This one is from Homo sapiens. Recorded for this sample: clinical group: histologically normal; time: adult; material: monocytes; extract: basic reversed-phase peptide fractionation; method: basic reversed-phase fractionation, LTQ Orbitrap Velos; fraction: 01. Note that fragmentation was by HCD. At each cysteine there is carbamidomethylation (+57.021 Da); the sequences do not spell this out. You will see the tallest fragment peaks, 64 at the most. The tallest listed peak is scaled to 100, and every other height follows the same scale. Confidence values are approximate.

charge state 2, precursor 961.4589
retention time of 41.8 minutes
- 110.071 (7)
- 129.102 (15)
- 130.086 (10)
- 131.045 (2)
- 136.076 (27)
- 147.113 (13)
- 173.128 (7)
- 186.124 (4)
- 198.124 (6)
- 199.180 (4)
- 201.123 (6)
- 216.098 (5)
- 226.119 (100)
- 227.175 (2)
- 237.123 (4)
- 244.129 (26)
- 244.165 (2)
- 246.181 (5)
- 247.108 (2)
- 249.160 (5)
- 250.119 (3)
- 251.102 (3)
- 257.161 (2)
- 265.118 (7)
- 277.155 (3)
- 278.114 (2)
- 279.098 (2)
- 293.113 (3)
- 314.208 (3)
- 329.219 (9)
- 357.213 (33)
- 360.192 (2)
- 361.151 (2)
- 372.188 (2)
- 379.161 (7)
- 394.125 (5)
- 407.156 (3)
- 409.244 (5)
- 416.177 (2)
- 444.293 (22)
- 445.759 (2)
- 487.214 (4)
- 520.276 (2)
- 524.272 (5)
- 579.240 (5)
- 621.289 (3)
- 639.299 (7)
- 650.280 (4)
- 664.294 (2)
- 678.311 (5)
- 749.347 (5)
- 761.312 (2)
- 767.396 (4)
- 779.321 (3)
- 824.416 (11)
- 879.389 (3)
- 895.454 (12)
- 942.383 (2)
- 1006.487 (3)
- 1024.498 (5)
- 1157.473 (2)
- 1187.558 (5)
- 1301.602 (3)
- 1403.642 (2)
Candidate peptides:
1. [+43.0058]-SLIYTNYEAGKDDYVK (confidence 99%)
Chemical formula: C86H128N20O30
Monoisotopic mass: 1920.9105 Da
Precursor mass error: -3.8 ppm
Cleavages seen: 15 of 15
Taxon: Homo sapiens
Order taken from the database: none
Ion assignments: 147.113 y1, 246.181 y2, 409.244 y3, 524.272 y4, 639.299 y5, 767.396 y6, 824.416 y7, 895.454 y8, 1024.498 y9, 1187.558 y10, 1301.602 y11, 131.045 b1, 244.129 b2, 357.213 b3, 520.276 b4, 129.102 y1-H2O, 130.086 y1-NH3, 621.289 y5-H2O, 1006.487 y9-H2O, 226.119 b2-H2O, 329.219 a3, 186.124 GK internal, 199.180 LI-CO internal, 216.098 TN internal, 227.175 LI internal, 237.123 YT-CO internal, 247.108 YT-H2O internal, 249.160 IY-CO internal, 250.119 NY-CO internal, 251.102 DY-CO internal, 257.161 AGK internal, 265.118 YT internal, 277.155 IY internal, 278.114 NY internal, 279.098 DY internal, 293.113 YE internal, 361.151 YTN-H2O internal, 372.188 AGKD internal, 379.161 YTN internal, 394.125 DDY internal, 407.156 NYE internal, 416.177 GKDD internal, 136.076 Imm-Y